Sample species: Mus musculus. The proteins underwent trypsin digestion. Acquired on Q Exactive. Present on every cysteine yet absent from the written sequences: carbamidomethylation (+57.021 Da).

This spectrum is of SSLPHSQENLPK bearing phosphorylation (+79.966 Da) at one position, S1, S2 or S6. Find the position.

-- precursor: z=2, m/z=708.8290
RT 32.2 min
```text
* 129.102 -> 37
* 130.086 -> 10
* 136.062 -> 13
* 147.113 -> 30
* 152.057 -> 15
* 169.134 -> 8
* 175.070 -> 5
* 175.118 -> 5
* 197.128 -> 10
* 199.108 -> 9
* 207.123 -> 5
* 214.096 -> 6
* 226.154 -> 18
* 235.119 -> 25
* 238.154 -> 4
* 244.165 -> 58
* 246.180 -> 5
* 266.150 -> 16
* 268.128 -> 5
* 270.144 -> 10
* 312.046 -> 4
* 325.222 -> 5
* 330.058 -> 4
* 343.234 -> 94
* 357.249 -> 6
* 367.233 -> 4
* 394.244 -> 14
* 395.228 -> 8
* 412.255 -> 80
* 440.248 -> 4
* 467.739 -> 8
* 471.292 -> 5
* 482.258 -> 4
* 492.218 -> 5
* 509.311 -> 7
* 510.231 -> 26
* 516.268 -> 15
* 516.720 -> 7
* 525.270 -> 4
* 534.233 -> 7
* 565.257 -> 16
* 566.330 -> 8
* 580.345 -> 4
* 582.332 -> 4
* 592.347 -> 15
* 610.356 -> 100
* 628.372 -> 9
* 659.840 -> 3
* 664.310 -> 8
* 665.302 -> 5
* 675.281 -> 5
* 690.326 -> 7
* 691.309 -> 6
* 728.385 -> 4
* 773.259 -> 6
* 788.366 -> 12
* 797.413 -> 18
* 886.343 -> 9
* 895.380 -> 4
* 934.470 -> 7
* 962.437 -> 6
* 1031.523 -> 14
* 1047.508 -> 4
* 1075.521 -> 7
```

Assigned site S6: SSLPHS[+79.9663]QENLPK. The ions b2 at 175.070, y8^2+ at 516.720 and y9^2+ at 565.257 fit S6 and not S2. The signal assigned to b2 at 175.070, y8^2+ at 516.720 and y9^2+ at 565.257 is compatible with S6 and not with S1.

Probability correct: 0.99
Annotated peaks: {"129.10": "y1-H2O", "130.09": "y1-NH3", "147.11": "y1", "175.07": "b2", "226.15": "y2-H2O", "244.17": "y2", "270.14": "b3-H2O", "357.25": "y3", "467.74": "y8-H3PO4^2+", "471.29": "y4", "516.27": "y9-H3PO4^2+", "516.72": "y8^2+", "565.26": "y9^2+", "582.33": "y5-H2O", "659.84": "prec-H3PO4^2+", "665.30": "y11^2+", "728.39": "y6", "773.26": "internal PHS[+79.9663]QEN", "797.41": "y7-H3PO4", "895.38": "y7", "934.47": "y8-H3PO4", "962.44": "b9-H3PO4", "1031.52": "y9-H3PO4", "1075.52": "b10-H3PO4"}